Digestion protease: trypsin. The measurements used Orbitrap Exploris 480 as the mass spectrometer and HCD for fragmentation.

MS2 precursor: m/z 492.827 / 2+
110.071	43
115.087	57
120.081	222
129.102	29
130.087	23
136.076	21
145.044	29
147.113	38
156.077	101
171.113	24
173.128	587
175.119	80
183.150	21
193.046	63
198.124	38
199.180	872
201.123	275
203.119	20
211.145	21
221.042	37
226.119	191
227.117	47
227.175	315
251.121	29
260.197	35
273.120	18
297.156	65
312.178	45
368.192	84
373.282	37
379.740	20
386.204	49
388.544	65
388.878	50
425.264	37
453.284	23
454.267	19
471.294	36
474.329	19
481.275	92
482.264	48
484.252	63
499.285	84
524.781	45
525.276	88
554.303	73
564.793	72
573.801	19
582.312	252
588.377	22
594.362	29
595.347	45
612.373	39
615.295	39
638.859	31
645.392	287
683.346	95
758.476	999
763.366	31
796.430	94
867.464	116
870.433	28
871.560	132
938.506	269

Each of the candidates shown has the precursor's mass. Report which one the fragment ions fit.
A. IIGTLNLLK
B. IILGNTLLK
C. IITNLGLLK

B, that is, IILGNTLLK. Matched b and y ions stand at 8 for A, 11 for B and 8 for C.

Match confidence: confident
Fragment matches:
129.102	y_1-H2O
130.087	y_1-NH3
147.113	y_1
171.113	internal LG
199.180	a_2
227.175	b_2
260.197	y_2
273.120	internal GNT
373.282	y_3
379.740	y_7 2+
386.204	internal LGNT
474.329	y_4
588.377	y_5
594.362	b_6-H2O
595.347	b_6-NH3
612.373	b_6
645.392	y_6
758.476	y_7
871.560	y_8
Probably co-isolated: SILPQAALEEIHR (3+), giving y_1 175.119, b_2 201.123, y_2 312.178, y_3 425.264, y_4 554.303, y_5 683.346, y_6 796.430, y_7 867.464, y_8 938.506